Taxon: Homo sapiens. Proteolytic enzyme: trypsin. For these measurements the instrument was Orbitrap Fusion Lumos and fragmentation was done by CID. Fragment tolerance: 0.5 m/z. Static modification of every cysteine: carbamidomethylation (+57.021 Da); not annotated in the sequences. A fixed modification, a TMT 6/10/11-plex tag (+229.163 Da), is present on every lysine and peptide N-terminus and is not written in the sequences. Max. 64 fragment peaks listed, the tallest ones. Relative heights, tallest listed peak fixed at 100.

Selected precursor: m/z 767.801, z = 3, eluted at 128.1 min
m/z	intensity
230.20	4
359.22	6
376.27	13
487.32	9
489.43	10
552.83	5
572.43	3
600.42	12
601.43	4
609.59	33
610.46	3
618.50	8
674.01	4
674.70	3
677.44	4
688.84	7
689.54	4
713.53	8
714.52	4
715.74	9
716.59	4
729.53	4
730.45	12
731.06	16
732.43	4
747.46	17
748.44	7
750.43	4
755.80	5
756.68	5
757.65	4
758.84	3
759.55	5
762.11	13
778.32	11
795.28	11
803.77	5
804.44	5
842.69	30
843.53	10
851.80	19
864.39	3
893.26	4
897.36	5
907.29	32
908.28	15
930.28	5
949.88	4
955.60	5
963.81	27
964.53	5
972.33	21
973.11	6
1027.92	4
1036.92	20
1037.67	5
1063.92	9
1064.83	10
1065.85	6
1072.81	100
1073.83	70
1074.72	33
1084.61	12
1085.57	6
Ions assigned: 376.27 y(1), 489.43 y(2), 618.50 y(3), 747.46 y(4), 609.59 y(6)++, 674.01 y(7)++, 795.28 y(9)++, 851.80 y(10)++, 972.33 y(12)++, 359.22 b(1), 487.32 b(2), 713.53 b(4), 955.60 b(6), 1084.61 b(7), 778.32 b(9)++, 907.29 b(11)++, 729.53 y(4)-H2O, 572.43 a(3), 730.45 y(4)-NH3 or y(8)++, 842.69 b(10)++ or y(10)-H2O++, 762.11 p-H2O+++, 714.52 b(4) M+1, 748.44 y(4) M+1, 1085.57 b(7) M+1
Ranked matches:
  EQIIELELKEEIK (0.99)
Molecular formula: C96[13C]12H184N19[15N]3O31; Monoisotopic mass: 2300.3811 Da; Order not fixed by the main ion series: E5-L6, L8-K9